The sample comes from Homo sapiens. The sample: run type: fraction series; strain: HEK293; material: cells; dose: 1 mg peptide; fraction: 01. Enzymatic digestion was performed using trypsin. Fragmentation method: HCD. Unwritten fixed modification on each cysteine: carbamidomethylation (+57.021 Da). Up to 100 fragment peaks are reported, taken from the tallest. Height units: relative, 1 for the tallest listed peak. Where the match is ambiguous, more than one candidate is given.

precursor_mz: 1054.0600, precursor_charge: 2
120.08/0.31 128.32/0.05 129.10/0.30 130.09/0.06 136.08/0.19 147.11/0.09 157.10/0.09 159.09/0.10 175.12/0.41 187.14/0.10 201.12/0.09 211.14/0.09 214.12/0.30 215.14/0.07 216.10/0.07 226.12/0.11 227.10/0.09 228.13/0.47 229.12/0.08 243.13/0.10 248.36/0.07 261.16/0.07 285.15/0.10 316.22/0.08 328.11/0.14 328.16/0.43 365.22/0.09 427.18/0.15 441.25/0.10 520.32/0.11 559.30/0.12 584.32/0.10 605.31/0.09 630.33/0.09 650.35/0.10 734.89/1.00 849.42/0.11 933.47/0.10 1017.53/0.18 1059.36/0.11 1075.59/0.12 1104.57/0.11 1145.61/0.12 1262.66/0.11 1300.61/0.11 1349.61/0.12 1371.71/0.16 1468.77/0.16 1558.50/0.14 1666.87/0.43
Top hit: (carb)-GINLPTPPGLSPGDLDVFVR - 0.90
Chemical formula: C95H151N25O29 | Calculated monoisotopic mass: 2106.1110 Da | Precursor error: -2.6 ppm | Intensity explained: 55% | Source protein: Coiled-coil and C2 domain-containing protein 1A (CC2D1A, Q6P1N0) | Position in protein: 664-683 | Residues the ladder does not order: G1-I2, P5-T6, P8-L10, P12-D16, V17-V19
Fragment assignments:
734.89,y14^2+
228.13,internal-IN
1666.87,y16
328.16,b3
175.12,y1
120.08,imm(F)
214.12,b2
1017.53,y9
1468.77,y14
1371.71,y13
520.32,y4
1104.57,y10
441.25,b4
201.12,internal-LS
211.14,internal-LP
229.12,internal-DL